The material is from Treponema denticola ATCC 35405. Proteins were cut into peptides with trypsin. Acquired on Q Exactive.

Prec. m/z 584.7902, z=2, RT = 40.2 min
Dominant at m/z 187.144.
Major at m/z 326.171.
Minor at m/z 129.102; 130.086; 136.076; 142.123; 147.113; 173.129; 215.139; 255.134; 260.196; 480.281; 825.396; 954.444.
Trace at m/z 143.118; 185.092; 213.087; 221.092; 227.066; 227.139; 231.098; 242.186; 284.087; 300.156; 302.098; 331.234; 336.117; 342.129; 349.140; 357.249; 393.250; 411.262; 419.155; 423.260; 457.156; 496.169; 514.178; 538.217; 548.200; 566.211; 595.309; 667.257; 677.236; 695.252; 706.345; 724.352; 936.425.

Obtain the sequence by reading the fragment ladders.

The precursor appears at m/z 584.7902 with charge 2+; its neutral mass is 1167.566 Da.

y-ion series, C-terminus onward, starting at 19.018 (water plus a proton):
y1 147.113: +128.095 = K
y2 260.196: +113.083 = L/I
y3 423.260: +163.064 = Y
y4 480.281: +57.021 = G
y5 595.309: +115.028 = D
y6 724.352: +129.043 = E
y7 825.396: +101.044 = T
y8 954.444: +129.048 = E
Last y ion to whole peptide (MH+): 214.13 = a gap, perhaps L/I + T

Result: <214.13>ETEDGYLK, incomplete where a mass is shown. L = Leu or Ile.

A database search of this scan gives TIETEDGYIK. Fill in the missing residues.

214.13 = TI (calculated 214.132)
Whole peptide: calculated 1167.566 Da, measured 1167.566.

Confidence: confident
Fragment matches: a2 at 187.144 | b3-H2O at 326.171 | y1 at 147.113 | y1-H2O at 129.102 | b2 at 215.139 | y4 at 480.281 | y2 at 260.196 | y8 at 954.444 | imm Y at 136.076 | y7 at 825.396 | y1-NH3 at 130.086 | y5 at 595.309 | int(ET-H2O) at 213.087 | int(DGY) at 336.117 | y8-H2O at 936.425 | int(EDG) at 302.098 | y6 at 724.352 | int(ET) at 231.098 | y3 at 423.260 | int(GY) at 221.092 | y2-H2O at 242.186 | int(EDG-H2O) at 284.087 | y6-H2O at 706.345